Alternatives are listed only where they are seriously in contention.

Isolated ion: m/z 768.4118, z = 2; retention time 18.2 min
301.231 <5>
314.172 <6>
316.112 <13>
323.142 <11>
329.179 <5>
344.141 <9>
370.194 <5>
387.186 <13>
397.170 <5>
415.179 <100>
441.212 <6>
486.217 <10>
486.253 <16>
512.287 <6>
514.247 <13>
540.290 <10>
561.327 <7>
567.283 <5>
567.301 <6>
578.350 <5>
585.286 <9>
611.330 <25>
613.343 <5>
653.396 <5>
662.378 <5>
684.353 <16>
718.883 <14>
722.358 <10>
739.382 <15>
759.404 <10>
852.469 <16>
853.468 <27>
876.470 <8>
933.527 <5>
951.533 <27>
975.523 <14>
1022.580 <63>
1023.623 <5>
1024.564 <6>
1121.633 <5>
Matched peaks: 316.112 [DEA internal]; 329.179 [y3-17]; 344.141 [b3]; 387.186 [a4]; 397.170 [b4-18]; 415.179 [b4]; 486.253 [a5]; 514.247 [b5]; 540.290 [y4]; 561.327 [y10^2+]; 567.283 [b6-18]; 585.286 [b6]; 611.330 [y5]; 684.353 [b7]; 718.883 [y13^2+]; 722.358 [y6-17]; 739.382 [y6]; 759.404 [prec-18^2+]; 852.469 [y7]; 951.533 [y8]; 1022.580 [y9]; 1121.633 [y10]
Best match: VDEAVAVLQAH[+57.0215]QAK - 0.70 / none of these - 0.30

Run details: The analysed material came from Mus musculus. Experimental condition: material: bone marrow myeloma cells; treatment: immunoprecipitation with anti-YBX1 antibody; extract: YBX1 immunoprecipitate, in-gel trypsin digest. For digestion, trypsin was used. The mass spectrometer used was Q Exactive HF, with CID as the fragmentation method.